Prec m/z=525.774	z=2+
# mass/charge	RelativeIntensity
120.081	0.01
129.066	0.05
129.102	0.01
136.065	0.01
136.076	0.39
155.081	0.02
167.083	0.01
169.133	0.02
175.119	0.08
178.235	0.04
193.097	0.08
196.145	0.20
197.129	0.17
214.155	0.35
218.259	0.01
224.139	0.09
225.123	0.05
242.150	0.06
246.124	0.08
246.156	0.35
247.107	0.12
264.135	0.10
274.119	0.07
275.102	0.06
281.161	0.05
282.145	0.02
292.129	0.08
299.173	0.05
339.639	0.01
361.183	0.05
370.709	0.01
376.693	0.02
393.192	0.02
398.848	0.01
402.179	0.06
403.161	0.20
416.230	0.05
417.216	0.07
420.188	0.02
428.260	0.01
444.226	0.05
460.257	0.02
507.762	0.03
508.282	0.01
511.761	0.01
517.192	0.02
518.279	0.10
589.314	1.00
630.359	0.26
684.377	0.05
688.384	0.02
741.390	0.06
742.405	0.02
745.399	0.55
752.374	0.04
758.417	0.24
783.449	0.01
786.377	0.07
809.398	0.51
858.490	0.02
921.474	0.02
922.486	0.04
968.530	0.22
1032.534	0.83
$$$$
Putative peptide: QIGYPVM(+15.99)AR (confidence 99%)
Modified residues: oxidation on M7
Chemical formula: C46H75N13O13S
Calculated mass: 1049.5328 Da
Share of listed intensity explained: 55%
Precursor neutral mass: 1049.533 Da
Stretches of unproven order: P5-V6
Interpreted peaks:
m/z 175.12: y1
m/z 246.16: y2
m/z 393.19: y3
m/z 589.31: y5
m/z 752.37: y6
m/z 376.69: y6²⁺
m/z 809.40: y7
m/z 922.49: y8
m/z 242.15: b2
m/z 299.17: b3
m/z 428.26: y4-CH4SO
m/z 688.38: y6-CH4SO
m/z 745.40: y7-CH4SO
m/z 858.49: y8-CH4SO
m/z 224.14: b2-H2O
m/z 225.12: b2-NH3
m/z 281.16: b3-H2O
m/z 282.15: b3-NH3
m/z 444.23: b4-H2O
m/z 741.39: b7-CH4SO
m/z 214.16: a2
m/z 169.13: internal PV-CO
m/z 197.13: internal PV
m/z 417.22: internal GYPV
m/z 136.08: immonium Y

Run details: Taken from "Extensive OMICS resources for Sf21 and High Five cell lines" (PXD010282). Species listed for the study: Spodoptera frugiperda and Trichoplusia ni. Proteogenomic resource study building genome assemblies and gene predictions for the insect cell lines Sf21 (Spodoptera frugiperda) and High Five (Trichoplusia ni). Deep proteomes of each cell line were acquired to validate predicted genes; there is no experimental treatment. Recorded for this sample: strain: High Five; material: cells; extract: tryptic peptides, high pH reversed-phase prefractionated; method: MaxQuant Andromeda peak list, HCD FTMS. The proteins were cleaved with trypsin. Fragments with a clear isotope pattern were recalculated as singly charged ions.